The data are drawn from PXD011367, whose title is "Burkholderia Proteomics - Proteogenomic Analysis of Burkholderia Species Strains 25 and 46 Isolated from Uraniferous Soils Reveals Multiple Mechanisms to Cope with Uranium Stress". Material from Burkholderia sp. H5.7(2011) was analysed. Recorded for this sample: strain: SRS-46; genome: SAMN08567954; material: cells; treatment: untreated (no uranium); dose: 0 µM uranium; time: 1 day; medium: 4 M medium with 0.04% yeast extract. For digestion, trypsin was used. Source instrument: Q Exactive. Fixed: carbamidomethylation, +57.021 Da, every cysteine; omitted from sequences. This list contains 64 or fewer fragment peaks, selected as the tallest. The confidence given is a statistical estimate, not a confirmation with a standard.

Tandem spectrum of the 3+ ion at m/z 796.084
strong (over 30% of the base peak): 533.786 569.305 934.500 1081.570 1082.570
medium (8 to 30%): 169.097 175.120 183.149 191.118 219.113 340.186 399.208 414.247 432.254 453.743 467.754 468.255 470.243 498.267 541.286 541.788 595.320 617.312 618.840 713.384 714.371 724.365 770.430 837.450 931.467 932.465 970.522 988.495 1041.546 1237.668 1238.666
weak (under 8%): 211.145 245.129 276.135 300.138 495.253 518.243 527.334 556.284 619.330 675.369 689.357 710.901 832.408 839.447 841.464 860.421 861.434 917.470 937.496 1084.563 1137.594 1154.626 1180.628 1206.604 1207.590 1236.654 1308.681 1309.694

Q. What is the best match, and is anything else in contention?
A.
1) FAPAMVASGVFAGVFPLEYGLSR (very high, 99%)

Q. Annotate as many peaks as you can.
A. 934.500 = y8, 1082.570 = y9 isotope, 1081.570 = y9, 468.255 = y8(2+) isotope, 595.320 = y5, 467.754 = y8(2+), 724.365 = y6, 414.247 = y4-H2O, 837.450 = y7, 183.149 = int. PL-CO, 219.113 = b2, 541.788 = y9(2+) isotope, 175.120 = y1, 1237.668 = y11, 470.243 = int. PAMVA, 432.254 = y4, 617.312 = b6, 541.286 = y9(2+), 191.118 = a2, 931.467 = b10, 340.186 = int. PLE, 399.208 = int. PAMV, 169.097 = int. AP, 832.408 = b9, 300.138 = int. PAM, 211.145 = int. PL, 518.243 = b5, 1308.681 = y12, 245.129 = y2-NH3, 917.470 = y8-NH3, 1180.628 = y10, 1206.604 = b13, 276.135 = int. FAG, 619.330 = y11(2+), 1084.563 = y21(2+)

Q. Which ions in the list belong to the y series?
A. y1, y4, y5, y6, y7, y8, y9, y10, y11, y12 and y21.

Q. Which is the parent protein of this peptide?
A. Zn-dependent hydrolase (JAO13_36170, A0A8I1AV37, Burkholderia cepacia), residues 146 to 168; it is shared, with other genes numbering 8.

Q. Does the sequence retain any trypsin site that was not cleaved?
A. Zero missed sites.

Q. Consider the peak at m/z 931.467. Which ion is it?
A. Assignment for m/z 931.467: b10, i.e. the first 10 residues (FAPAMVASGV), charge 1+.